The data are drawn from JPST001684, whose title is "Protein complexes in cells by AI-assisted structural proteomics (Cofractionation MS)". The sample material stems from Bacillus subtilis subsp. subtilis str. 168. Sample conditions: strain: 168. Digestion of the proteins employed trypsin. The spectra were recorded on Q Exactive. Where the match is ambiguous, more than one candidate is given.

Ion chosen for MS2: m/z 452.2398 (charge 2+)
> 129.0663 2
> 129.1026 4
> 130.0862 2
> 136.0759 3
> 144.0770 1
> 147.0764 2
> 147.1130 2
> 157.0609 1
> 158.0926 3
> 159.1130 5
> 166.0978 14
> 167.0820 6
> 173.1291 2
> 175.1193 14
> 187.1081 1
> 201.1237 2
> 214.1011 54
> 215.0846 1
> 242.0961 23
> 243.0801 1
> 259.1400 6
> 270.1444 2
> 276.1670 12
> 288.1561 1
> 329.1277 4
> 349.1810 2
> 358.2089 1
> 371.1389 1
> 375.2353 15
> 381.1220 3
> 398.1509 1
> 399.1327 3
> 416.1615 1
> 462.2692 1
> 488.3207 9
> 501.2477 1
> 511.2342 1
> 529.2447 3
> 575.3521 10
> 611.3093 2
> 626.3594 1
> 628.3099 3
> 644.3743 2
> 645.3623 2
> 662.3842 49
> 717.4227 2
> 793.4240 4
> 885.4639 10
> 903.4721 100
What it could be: not identified